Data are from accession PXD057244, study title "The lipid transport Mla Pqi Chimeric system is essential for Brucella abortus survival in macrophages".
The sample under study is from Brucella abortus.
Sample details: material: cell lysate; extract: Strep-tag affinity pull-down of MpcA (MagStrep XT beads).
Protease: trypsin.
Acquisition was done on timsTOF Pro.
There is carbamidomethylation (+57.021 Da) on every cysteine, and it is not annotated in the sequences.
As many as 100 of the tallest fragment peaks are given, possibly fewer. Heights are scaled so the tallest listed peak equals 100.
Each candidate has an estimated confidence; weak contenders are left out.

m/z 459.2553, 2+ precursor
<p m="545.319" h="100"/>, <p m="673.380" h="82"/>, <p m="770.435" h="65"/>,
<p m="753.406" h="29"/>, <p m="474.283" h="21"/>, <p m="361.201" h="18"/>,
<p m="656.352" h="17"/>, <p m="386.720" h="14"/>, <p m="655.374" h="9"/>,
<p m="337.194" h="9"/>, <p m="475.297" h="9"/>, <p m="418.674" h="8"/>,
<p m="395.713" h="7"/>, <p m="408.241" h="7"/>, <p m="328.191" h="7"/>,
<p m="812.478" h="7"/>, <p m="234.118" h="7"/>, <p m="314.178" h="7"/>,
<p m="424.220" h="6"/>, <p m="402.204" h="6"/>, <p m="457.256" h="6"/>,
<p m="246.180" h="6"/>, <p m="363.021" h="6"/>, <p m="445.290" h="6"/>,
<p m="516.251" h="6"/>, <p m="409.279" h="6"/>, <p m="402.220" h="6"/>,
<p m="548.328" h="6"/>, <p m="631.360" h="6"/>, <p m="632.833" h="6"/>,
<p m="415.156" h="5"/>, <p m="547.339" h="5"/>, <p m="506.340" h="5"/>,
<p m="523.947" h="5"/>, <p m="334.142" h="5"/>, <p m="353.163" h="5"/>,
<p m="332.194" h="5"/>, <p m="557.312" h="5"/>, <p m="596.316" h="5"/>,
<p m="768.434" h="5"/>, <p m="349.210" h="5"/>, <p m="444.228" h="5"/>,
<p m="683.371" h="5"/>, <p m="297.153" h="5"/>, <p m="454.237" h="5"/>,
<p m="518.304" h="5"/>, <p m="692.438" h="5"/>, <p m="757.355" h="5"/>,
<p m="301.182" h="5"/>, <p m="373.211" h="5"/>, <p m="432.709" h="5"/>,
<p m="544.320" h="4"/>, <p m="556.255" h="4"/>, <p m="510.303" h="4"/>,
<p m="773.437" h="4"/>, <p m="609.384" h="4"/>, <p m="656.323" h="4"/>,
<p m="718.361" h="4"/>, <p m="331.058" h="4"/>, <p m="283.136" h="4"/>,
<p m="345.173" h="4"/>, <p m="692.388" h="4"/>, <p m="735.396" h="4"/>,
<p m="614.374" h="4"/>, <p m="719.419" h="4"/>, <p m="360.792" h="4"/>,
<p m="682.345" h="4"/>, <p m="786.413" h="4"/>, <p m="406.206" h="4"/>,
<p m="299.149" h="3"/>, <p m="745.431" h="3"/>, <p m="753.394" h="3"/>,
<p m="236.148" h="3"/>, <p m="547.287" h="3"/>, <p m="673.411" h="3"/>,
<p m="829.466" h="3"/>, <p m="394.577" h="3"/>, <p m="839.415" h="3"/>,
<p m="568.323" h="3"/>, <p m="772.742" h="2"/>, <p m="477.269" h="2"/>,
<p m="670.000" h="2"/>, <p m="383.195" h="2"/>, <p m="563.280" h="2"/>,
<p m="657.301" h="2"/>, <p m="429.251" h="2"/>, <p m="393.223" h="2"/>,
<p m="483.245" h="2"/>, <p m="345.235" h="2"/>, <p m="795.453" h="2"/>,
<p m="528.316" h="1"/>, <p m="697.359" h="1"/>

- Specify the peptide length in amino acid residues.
  Residues: 7.

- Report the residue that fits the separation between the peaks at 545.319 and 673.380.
  Measured gap 128.061 versus residue mass 128.059: a match to glutamine (Q).

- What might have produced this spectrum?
  FPQAIWR
How sure: very strong, 99%

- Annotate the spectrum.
  337.19: y5++
361.20: y2
444.23: b4
457.26: y3-NH3
474.28: y3
545.32: y4
557.31: b5
656.35: y5-NH3
673.38: y5
753.41: y6-NH3
770.44: y6

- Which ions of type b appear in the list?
  b4 and b5.